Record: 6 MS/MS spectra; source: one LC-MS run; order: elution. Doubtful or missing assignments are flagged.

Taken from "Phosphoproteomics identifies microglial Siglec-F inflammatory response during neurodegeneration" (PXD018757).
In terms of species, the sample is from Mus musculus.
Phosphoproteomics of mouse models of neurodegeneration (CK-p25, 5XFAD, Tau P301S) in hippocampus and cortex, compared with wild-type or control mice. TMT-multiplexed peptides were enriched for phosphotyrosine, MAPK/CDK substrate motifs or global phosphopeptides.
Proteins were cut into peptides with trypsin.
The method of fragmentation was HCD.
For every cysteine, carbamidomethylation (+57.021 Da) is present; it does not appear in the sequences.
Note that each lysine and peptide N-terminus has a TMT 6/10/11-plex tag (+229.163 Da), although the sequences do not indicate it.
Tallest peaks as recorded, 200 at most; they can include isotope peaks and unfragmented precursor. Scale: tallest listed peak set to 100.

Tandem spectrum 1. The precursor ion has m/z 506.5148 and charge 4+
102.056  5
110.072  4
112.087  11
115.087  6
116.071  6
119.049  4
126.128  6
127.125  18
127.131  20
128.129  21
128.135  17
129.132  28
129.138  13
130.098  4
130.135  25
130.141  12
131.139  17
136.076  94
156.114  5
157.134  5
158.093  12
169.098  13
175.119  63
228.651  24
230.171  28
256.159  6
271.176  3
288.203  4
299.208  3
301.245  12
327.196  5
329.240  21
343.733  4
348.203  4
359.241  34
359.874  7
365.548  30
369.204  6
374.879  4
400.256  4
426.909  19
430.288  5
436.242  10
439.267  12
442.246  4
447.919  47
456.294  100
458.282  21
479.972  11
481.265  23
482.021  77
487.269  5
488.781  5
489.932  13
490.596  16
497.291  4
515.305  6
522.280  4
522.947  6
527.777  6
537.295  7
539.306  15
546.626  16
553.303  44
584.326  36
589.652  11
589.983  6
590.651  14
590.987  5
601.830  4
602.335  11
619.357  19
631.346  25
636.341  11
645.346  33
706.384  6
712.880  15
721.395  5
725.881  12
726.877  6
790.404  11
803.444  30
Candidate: VEGS[Phospho]PRREPSYPALR, probability 0.99
PTMs: phosphorylation on S4; Chemical formula: C82[13C]4H141N25[15N]O28P
Assignments: Imm-E = 102.056 | Imm-R-NH3 = 112.087 | reporter ion = 126.128 | reporter ion = 127.125 | reporter ion = 127.131 | reporter ion = 128.129 | reporter ion = 128.135 | reporter ion = 129.132 | reporter ion = 129.138 | reporter ion = 130.135 | reporter ion = 130.141 | reporter ion = 131.139 | Imm-Y = 136.076 | y1-NH3 = 158.093 | int(PA) = 169.098 | y1 = 175.119 | y4^2+ = 228.651 | cleaved tag = 230.171 | y2-NH3 = 271.176 | y2 = 288.203 | a1 = 301.245 | b1 = 329.240 | y3 = 359.241 | a2 = 430.288 | y4-NH3 = 439.267 | y11^3+ = 447.919 | y4 = 456.294 | b2 = 458.282 | p-H3PO4^4+ = 482.021 | b3-H2O = 497.291 | b3 = 515.305 | int(PRRE) = 539.306 | b4-H3PO4 = 584.326 | y5-NH3 = 602.335 | y5 = 619.357 | y6 = 706.384 | y7 = 803.444

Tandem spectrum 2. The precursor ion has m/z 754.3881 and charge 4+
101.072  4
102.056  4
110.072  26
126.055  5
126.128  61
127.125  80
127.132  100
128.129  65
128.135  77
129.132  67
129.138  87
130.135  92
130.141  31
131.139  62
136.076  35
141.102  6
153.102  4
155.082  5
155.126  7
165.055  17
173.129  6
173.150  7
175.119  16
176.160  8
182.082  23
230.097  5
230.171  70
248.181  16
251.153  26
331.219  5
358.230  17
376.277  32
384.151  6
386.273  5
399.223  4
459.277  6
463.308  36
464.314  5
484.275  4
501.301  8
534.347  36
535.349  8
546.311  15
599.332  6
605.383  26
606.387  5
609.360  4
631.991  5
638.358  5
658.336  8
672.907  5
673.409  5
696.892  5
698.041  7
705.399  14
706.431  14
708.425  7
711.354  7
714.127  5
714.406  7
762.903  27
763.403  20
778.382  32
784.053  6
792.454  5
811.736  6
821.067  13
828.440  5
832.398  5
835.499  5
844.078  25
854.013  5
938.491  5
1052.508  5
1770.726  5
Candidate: no confident match

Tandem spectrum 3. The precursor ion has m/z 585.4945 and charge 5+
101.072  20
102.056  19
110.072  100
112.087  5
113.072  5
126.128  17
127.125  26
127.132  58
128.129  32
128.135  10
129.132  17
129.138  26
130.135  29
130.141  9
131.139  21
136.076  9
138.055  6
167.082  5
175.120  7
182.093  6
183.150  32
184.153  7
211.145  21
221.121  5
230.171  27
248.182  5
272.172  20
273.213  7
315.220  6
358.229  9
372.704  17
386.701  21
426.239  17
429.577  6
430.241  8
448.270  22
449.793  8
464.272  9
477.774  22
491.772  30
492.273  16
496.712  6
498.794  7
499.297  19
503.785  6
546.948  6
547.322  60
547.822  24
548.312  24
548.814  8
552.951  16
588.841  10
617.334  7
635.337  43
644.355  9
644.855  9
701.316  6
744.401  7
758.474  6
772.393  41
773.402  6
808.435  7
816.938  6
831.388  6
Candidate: QYNHPILSS[Phospho]ATQT[Phospho]PTHEKPR, probability 0.35 or QYNHPILS[Phospho]SATQT[Phospho]PTHEKPR, probability 0.35 or QYNHPILSSAT[Phospho]QT[Phospho]PTHEKPR, probability 0.20
Too few site-determining ions to place the modification firmly.
Assignments, taking the likeliest candidate: Imm-Q = 101.072 | Imm-E = 102.056 | Imm-H = 110.072 | Imm-R-NH3 = 112.087 | reporter ion = 126.128 | reporter ion = 127.125 | reporter ion = 127.132 | reporter ion = 128.129 | reporter ion = 128.135 | reporter ion = 129.132 | reporter ion = 129.138 | reporter ion = 130.135 | reporter ion = 130.141 | reporter ion = 131.139 | Imm-Y = 136.076 | y1 = 175.120 | int(PI-CO) = 183.150 | int(PI-CO) isotope = 184.153 | int(PI) = 211.145 | cleaved tag = 230.171 | y2 = 272.172 | y3^2+ = 315.220 | b1 = 358.229 | b4^2+ = 386.701 | y5^2+ = 448.270 | b6^2+ = 491.772 | b6^2+ isotope = 492.273 | y6^2+ = 498.794 | y7^2+ = 547.322 | y7^2+ isotope = 547.822 | b7^2+ = 548.312 | b7^2+ isotope = 548.814 | y8-H3PO4^2+ = 588.841 | b3 = 635.337 | a4 = 744.401 | y4 = 758.474 | b4 = 772.393 | b4 isotope = 773.402

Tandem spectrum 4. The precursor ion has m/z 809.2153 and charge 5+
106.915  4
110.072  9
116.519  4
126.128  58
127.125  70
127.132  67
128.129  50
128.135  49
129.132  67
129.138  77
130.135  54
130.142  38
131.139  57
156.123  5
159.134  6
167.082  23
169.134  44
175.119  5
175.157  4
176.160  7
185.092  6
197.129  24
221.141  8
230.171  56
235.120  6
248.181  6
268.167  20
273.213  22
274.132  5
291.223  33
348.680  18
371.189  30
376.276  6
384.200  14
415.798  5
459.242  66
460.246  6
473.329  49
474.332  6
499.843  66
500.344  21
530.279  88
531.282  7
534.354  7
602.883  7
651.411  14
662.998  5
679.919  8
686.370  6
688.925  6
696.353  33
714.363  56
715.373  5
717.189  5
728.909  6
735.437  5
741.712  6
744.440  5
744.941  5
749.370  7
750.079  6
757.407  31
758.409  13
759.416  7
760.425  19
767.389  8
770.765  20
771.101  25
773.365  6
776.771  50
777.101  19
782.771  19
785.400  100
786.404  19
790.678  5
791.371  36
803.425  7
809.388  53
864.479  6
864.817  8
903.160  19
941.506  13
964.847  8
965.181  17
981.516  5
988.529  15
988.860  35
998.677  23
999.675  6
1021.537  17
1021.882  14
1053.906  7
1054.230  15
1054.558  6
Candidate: GGDAPSAPVAADDSSKNGCQLEGPHS[Phospho]PAKPK, probability 0.90
PTMs: phosphorylation on S26; Chemical formula: C158[13C]16H282N43[15N]4O58PS
Assignments: Imm-H = 110.072 | reporter ion = 126.128 | reporter ion = 127.125 | reporter ion = 127.132 | reporter ion = 128.129 | reporter ion = 128.135 | reporter ion = 129.132 | reporter ion = 129.138 | reporter ion = 130.135 | reporter ion = 130.142 | reporter ion = 131.139 | int(PS-H2O) = 167.082 | int(PV-CO) = 169.134 | int(PS) = 185.092 | int(PV) = 197.129 | cleaved tag = 230.171 | int(PH) = 235.120 | int(APV) = 268.167 | y1 = 376.276 | y3^2+ = 415.798 | b3 = 459.242 | b3 isotope = 460.246 | y2 = 473.329 | y2 isotope = 474.332 | y5^2+ = 499.843 | y5^2+ isotope = 500.344 | b4 = 530.279 | b4 isotope = 531.282 | y6-H3PO4^2+ = 534.354 | y7-H3PO4^2+ = 602.883 | y8-H3PO4^2+ = 651.411 | y9-H3PO4^2+ = 679.919 | a6 = 686.370 | b6-H2O = 696.353 | b6 = 714.363 | y9^2+ = 728.909 | y10-H3PO4^2+ = 744.440 | y10-H3PO4^2+ isotope = 744.941 | a7 = 757.407 | a7 isotope = 758.409 | a7 2nd isotope = 759.416 | b7-H2O = 767.389 | b7 = 785.400 | b7 isotope = 786.404 | b9 = 981.516 | y5 = 998.677 | y5 isotope = 999.675

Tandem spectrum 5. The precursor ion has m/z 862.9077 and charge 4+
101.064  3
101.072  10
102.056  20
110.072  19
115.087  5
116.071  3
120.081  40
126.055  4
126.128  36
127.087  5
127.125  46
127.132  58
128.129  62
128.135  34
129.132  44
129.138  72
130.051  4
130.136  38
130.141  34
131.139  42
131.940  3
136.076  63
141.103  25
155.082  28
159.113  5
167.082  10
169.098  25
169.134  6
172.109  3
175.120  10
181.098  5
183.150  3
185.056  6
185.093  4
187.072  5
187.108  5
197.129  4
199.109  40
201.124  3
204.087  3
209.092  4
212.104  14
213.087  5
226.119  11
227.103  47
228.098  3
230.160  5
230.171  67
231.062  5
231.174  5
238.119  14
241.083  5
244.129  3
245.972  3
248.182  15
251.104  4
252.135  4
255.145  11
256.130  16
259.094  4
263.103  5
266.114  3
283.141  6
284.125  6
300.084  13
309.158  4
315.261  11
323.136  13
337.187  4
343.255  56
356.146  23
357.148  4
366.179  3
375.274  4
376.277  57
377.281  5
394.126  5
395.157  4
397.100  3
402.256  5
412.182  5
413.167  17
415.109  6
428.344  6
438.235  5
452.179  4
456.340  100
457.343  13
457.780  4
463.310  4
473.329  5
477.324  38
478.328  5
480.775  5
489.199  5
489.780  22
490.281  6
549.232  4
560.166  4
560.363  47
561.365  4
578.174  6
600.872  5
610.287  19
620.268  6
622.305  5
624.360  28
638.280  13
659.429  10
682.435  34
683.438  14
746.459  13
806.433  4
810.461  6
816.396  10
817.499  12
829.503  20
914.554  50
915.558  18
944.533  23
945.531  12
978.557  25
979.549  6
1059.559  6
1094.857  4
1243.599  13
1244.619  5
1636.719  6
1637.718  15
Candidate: LLPEFDDS[Phospho]DYDDVPEEGPGAPASVM[Oxidation]TK, probability 0.98
PTMs: phosphorylation on S8 and oxidation on M25; Chemical formula: C142[13C]8H229N30[15N]2O56PS
Assignments: Imm-E = 102.056 | Imm-F = 120.081 | reporter ion = 126.128 | reporter ion = 127.125 | reporter ion = 127.132 | reporter ion = 128.129 | reporter ion = 128.135 | reporter ion = 129.132 | reporter ion = 129.138 | reporter ion = 130.136 | reporter ion = 130.141 | reporter ion = 131.139 | Imm-Y = 136.076 | int(GPG) = 212.104 | int(PGA) = 226.119 | y2-H2O^2+ = 230.160 | cleaved tag = 230.171 | cleaved tag isotope = 231.174 | int(PAS-H2O) = 238.119 | int(PAS) = 256.130 | int(EGP-H2O) = 266.114 | int(GPGA) = 283.141 | int(EGP) = 284.125 | a1 = 315.261 | b1 = 343.255 | int(PEE) = 356.146 | int(PEE) isotope = 357.148 | y1 = 376.277 | y1 isotope = 377.281 | int(DYD) = 394.126 | int(PEEG) = 413.167 | a2 = 428.344 | b2 = 456.340 | b2 isotope = 457.343 | y7-CH4SO^2+ = 457.780 | y2 = 477.324 | y2 isotope = 478.328 | y7-H2O^2+ = 480.775 | int(PEFD) = 489.199 | y7^2+ = 489.780 | y7^2+ isotope = 490.281 | y3-CH4SO = 560.363 | y3-CH4SO isotope = 561.365 | y3 = 624.360 | y4-CH4SO = 659.429 | b4 = 682.435 | b4 isotope = 683.438 | y5-CH4SO = 746.459 | y5 = 810.461 | y6-CH4SO = 817.499 | b5 = 829.503 | y7-CH4SO = 914.554 | y7-CH4SO isotope = 915.558 | b6 = 944.533 | b6 isotope = 945.531 | y7 = 978.557 | b7 = 1059.559 | b9-H3PO4 = 1243.599 | b12-H3PO4 = 1636.719

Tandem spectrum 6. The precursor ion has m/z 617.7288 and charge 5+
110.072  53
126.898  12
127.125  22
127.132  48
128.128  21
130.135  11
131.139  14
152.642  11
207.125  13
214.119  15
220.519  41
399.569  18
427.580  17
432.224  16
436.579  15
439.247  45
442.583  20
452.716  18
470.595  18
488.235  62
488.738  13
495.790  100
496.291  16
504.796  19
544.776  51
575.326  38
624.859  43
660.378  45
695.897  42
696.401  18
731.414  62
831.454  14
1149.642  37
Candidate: RHS[Phospho]DVALPHTEAAAAVSAETTAGKR, probability 0.90
PTMs: phosphorylation on S3; Chemical formula: C122[13C]8H217N38[15N]2O44P
Assignments: Imm-H = 110.072 | reporter ion = 127.125 | reporter ion = 127.132 | reporter ion = 128.128 | reporter ion = 130.135 | reporter ion = 131.139 | int(AAA) = 214.119 | b6-H3PO4^2+ = 439.247 | b5^2+ = 452.716 | b6^2+ = 488.235 | b6^2+ isotope = 488.738 | b7-H3PO4^2+ = 495.790 | b7-H3PO4^2+ isotope = 496.291 | b7^2+ = 544.776 | y9^2+ = 575.326 | y10^2+ = 624.859 | y11^2+ = 660.378 | y12^2+ = 695.897 | y12^2+ isotope = 696.401 | y13^2+ = 731.414 | y15^2+ = 831.454 | y9 = 1149.642